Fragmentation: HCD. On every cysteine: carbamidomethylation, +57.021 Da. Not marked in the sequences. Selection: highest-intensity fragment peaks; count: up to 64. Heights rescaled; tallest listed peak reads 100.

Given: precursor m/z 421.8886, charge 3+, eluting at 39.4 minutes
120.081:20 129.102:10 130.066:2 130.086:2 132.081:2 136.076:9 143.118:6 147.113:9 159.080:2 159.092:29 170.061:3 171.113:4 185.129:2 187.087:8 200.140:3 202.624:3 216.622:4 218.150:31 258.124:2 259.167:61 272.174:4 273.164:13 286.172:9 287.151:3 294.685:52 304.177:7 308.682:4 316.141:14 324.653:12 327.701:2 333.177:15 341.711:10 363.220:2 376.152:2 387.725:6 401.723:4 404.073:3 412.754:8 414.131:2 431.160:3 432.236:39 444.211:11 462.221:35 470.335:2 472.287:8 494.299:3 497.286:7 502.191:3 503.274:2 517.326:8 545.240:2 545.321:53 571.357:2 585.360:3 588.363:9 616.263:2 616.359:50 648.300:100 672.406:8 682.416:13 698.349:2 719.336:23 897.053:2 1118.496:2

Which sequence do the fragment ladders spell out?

Taking the precursor at m/z 421.8886 with its charge of 3+, we get a neutral mass of 1262.644 Da.

Starting from water plus a proton (19.018), the y series reads from the C-terminus:
y1 147.113: +128.095 = K
y2 218.150: +71.037 = A
y3 333.177: +115.027 = D
y4 462.221: +129.044 = E
y5 648.300: +186.079 = W
y6 719.336: +71.036 = A
Gap between the last y ion and the whole peptide (MH+): 544.32 = an unread stretch

Starting from a proton (1.007), the b series reads from the N-terminus:
b2 304.177: +303.170 = a gap that fits F + R (order open)
b3 432.236: +128.059 = Q
b4 545.321: +113.085 = L/I
b5 616.359: +71.038 = A

Together the steps give <303.170>QLAWEDAK, with each open stretch written as its mass. L is written for L/I.

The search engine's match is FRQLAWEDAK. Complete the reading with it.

Gap 303.170 -> FR (303.170)
Calculated mass 1262.641 Da; observed 1262.644 Da.

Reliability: 99%
Explained peaks:
| m/z | ion |
|---|---|
| 147.113 | y1 |
| 218.150 | y2 |
| 333.177 | y3 |
| 462.221 | y4 |
| 648.300 | y5 |
| 324.653 | y5^2 |
| 719.336 | y6 |
| 304.177 | b2 |
| 432.236 | b3 |
| 216.622 | b3^2 |
| 545.321 | b4 |
| 273.164 | b4^2 |
| 616.359 | b5 |
| 308.682 | b5^2 |
| 401.723 | b6^2 |
| 129.102 | y1-18 |
| 130.086 | y1-17 |
| 200.140 | y2-18 |
| 444.211 | y4-18 |
| 316.141 | y5-17^2 |
| 287.151 | b2-17 |
| 517.326 | a4 |
| 588.363 | a5 |
| 185.129 | internal-LA |
| 258.124 | internal-AW |
| 431.160 | internal-WED |
| 502.191 | internal-AWED |
| 120.081 | imm F |
| 159.092 | imm W |